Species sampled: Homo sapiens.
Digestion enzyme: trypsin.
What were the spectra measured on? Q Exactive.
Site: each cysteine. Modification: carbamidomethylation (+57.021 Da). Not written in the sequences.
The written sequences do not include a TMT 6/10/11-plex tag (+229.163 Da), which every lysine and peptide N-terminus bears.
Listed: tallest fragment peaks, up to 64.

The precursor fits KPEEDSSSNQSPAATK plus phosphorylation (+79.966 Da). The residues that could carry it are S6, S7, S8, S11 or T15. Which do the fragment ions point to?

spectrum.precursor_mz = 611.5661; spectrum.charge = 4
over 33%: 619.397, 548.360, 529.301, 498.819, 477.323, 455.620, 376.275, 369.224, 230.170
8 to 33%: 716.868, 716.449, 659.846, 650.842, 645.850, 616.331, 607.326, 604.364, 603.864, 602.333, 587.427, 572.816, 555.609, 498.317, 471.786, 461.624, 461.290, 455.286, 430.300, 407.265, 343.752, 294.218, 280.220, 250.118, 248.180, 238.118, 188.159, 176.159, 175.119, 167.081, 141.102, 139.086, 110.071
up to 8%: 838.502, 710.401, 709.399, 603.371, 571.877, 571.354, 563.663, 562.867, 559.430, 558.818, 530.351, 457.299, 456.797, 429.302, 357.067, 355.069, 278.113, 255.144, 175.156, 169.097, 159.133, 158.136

The modification lies on S11, hence KPEEDSSSNQS(ph)PAATK. ion(s): b8++ at 659.846 and b9++ at 716.868 | fits: S11 | does not fit: S8. b7++ at 616.331, b8++ at 659.846 and b9++ at 716.868 can be explained by S11 but not by S7. There is a fit between y2 at 477.323, y3 at 548.360 and y4 at 619.397 and S11, and none between y2 at 477.323, y3 at 548.360 and y4 at 619.397 and T15.

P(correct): 0.98
Peak annotations:
376.275 → y1
477.323 → y2
548.360 → y3
619.397 → y4
716.449 → y5
587.427 → b1
294.218 → b1++
407.265 → b3++
471.786 → b4++
529.301 → b5++
572.816 → b6++
616.331 → b7++
659.846 → b8++
716.868 → b9++
530.351 → y3-H2O
607.326 → b7-H2O++
650.842 → b8-H2O++
559.430 → a1
230.170 → cleaved tag